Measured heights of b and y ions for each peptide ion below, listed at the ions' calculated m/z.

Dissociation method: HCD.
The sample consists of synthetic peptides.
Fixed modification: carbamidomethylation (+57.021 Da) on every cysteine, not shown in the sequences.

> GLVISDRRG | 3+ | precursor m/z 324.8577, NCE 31
171.113	90	b2
194.624	420	y3(2+)
232.140	30	y2
252.138	30	y4(2+)
295.654	120	y5(2+)
352.196	490	y6(2+)
371.216	100	b7(2+)
388.242	60	y3
401.730	999	y7(2+)
590.300	30	y5
703.385	20	y6

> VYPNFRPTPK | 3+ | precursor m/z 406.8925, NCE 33
147.113	266	y1
244.166	712	y2
263.139	106	b2
345.213	21	y3
373.221	21	y6(2+)
430.243	85	y7(2+)
442.266	64	y4
478.769	999	y8(2+)
560.301	85	y9(2+)
598.367	53	y5
745.436	361	y6
859.478	872	y7
956.531	96	y8

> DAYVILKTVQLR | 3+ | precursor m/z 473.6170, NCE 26
175.119	30	y1
187.071	200	b2
288.203	20	y2
350.135	160	b3
372.740	140	y6(2+)
416.262	70	y3
429.282	210	y7(2+)
449.203	40	b4
485.824	719	y8(2+)
515.330	50	y4
535.358	819	y9(2+)
562.287	10	b5
616.378	210	y5
616.890	999	y10(2+)
652.408	50	y11(2+)
744.473	120	y6
857.557	80	y7
970.641	20	y8

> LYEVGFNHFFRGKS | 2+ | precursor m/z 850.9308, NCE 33
234.145	20	y2
277.155	999	b2
291.166	50	y3
406.197	699	b3
439.735	70	y7(2+)
447.267	160	y4
496.757	90	y8(2+)
505.266	40	b4
562.287	40	b5
570.291	50	y9(2+)
594.336	250	y5
598.802	330	y10(2+)
648.336	430	y11(2+)
705.851	20	b11(2+)
709.356	20	b6
712.857	250	y12(2+)
734.362	20	b12(2+)
741.404	390	y6
794.389	250	y13(2+)
798.410	170	b13(2+)
823.398	20	b7
878.463	370	y7
960.457	60	b8
992.506	370	y8
1107.526	50	b9
1139.574	190	y9
1196.596	939	y10
1254.594	20	b10
1295.664	330	y11
1410.695	20	b11
1424.707	270	y12
1587.770	30	y13